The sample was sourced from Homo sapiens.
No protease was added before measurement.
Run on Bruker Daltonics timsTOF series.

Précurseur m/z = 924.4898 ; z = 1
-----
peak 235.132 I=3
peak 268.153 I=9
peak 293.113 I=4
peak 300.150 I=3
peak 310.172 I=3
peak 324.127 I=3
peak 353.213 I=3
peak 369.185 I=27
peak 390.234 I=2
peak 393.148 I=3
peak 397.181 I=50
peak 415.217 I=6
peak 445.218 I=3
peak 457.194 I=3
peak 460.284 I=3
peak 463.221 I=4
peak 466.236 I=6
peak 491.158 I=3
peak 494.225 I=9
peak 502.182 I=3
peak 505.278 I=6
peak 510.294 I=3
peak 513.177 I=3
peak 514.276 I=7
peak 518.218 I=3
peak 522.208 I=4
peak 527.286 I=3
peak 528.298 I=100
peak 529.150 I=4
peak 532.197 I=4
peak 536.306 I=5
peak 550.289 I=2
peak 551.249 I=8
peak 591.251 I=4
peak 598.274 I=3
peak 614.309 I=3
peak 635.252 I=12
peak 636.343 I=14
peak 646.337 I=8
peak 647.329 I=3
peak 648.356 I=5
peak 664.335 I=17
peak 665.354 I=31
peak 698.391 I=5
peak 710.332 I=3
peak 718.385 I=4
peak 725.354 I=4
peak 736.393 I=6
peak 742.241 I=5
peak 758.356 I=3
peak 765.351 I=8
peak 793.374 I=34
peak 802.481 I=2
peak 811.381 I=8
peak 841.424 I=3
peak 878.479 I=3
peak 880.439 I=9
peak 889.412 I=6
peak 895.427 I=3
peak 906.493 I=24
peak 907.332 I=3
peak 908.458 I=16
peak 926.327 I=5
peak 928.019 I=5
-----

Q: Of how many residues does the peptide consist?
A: Number of residues: 9.

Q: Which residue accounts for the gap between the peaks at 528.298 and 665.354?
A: For a gap of 137.056, the match is histidine (H), with residue mass 137.059.

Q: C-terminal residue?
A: Residue: leucine or isoleucine (L/I).

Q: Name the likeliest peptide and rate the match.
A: TSAHPGLEL - good

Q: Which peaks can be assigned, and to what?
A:
y5+	528.298
y6+	665.354
y7+	736.393
b4+	397.181
b5+	494.225
b6+	551.249
b7+	664.335
b8+	793.374
y5-H2O+	510.294
y7-H2O+	718.385
a4+	369.185
a5+	466.236
a7+	636.343
int. GLE	300.150

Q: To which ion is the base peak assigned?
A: m/z 528.298 corresponds to y5+, i.e. the last 5 residues (PGLEL), charge 1+.

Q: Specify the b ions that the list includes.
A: b4, b5, b6, b7 and b8.